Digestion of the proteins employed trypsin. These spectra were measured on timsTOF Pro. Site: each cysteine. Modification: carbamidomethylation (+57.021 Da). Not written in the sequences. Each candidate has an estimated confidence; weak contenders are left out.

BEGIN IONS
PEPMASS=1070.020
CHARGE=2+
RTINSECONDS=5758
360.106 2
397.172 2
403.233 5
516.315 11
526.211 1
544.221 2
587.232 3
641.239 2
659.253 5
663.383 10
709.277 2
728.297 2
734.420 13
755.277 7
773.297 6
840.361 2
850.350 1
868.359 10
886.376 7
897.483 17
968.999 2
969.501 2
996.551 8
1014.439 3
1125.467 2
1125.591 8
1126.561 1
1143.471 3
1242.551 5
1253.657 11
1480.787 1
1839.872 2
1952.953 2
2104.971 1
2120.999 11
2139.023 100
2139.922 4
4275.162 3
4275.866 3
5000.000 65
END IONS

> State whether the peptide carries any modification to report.
No.

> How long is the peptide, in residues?
Peptide length = 18 residues.

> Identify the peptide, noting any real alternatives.
EGIDEDNIQEVYAFLLDR (prob. 0.99)

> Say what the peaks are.
403.233  y3
516.315  y4
663.383  y5
734.420  y6
897.483  y7
996.551  y8
1125.591  y9
1253.657  y10
1480.787  y12
1839.872  y15
1952.953  y16
544.221  b5
659.253  b6
773.297  b7
886.376  b8
1014.439  b9
1143.471  b10
1242.551  b11
397.172  b4-H2O
526.211  b5-H2O
641.239  b6-H2O
755.277  b7-H2O
868.359  b8-H2O
1125.467  b10-H2O
2139.023  prec
360.106  int(DED)

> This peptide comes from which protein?
AAA+ ATPase domain-containing protein (EDS130_LOCUS30510, A0A815DJQ3, Adineta ricciae), residues 3201 to 3218 (shared; other genes: 3).

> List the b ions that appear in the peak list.
b5, b6, b7, b8, b9, b10 and b11.

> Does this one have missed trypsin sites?
Zero.

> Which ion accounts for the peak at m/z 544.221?
m/z 544.221 is assigned as b5, that is, the first 5 residues (EGIDE), charge 1+.